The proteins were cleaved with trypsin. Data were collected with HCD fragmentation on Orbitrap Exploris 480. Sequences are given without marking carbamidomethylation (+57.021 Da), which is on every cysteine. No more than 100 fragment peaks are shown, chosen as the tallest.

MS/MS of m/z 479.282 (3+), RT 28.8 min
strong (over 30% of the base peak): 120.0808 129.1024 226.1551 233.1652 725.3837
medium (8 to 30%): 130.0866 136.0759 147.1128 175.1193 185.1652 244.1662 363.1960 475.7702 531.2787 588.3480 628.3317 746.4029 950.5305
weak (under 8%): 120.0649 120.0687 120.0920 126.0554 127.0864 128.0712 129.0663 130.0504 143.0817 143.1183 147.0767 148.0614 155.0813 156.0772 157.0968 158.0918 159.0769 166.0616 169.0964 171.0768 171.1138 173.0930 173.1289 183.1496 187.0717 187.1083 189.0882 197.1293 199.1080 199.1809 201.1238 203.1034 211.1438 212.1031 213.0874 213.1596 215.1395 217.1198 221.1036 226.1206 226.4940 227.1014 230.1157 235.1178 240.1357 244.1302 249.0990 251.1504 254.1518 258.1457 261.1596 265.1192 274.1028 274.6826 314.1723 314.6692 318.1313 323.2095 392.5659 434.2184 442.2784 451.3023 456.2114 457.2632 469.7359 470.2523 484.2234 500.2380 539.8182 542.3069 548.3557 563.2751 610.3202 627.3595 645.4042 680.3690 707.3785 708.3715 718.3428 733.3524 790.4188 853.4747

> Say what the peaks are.
147.1128 y1; 531.2787 y5; 628.3317 y6; 314.6692 y6^2; 725.3837 y7; 363.1960 y7^2; 853.4747 y8; 950.5305 y9; 475.7702 y9^2; 539.8182 y10^2; 588.3480 y11^2; 392.5659 y11^3; 261.1596 b2; 129.1024 y1-H2O; 130.0866 y1-NH3; 258.1457 y2-H2O; 610.3202 y6-H2O; 707.3785 y7-H2O; 233.1652 a2; 323.2095 internal PKP; 451.3023 internal PKPK; 548.3557 internal PKPKP; 120.0808 immonium F

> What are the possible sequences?
FIPKPKPPPGTEK [99%]